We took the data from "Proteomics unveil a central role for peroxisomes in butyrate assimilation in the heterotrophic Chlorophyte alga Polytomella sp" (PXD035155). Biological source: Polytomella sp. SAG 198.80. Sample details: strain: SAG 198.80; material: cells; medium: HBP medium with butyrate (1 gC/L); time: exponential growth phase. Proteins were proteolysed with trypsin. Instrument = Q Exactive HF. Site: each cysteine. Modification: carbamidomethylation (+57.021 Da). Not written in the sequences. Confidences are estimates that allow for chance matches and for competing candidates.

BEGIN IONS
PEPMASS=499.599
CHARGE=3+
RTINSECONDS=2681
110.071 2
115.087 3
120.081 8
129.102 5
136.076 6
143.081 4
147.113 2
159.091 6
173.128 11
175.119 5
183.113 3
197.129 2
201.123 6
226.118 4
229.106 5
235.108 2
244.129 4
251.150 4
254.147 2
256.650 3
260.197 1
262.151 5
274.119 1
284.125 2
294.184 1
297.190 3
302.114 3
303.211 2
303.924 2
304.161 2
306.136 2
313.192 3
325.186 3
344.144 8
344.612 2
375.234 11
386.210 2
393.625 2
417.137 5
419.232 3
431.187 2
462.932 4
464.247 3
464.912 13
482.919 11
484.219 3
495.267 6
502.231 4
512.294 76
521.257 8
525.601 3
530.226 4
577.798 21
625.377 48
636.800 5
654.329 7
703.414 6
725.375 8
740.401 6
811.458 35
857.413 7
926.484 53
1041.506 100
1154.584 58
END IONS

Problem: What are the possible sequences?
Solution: AATVLDDWIHLSR
Posterior probability: 99%

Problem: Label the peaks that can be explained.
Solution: 175.119 -> y1, 262.151 -> y2, 375.234 -> y3, 512.294 -> y4, 256.650 -> y4(2+), 625.377 -> y5, 313.192 -> y5(2+), 811.458 -> y6, 926.484 -> y7, 1041.506 -> y8, 521.257 -> y8(2+), 1154.584 -> y9, 577.798 -> y9(2+), 143.081 -> b2, 244.129 -> b3, 495.267 -> y4-17, 226.118 -> b3-18, 325.186 -> b4-18, 115.087 -> a2, 173.128 -> int(TV-28), 183.113 -> int(TV-18), 201.123 -> int(TV), 251.150 -> int(IH), 274.119 -> int(DW-28), 302.114 -> int(DW), 344.144 -> int(LDD), 417.137 -> int(DDW), 530.226 -> int(LDDW), 110.071 -> immonium H, 159.091 -> immonium W

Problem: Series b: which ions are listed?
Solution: b2 and b3.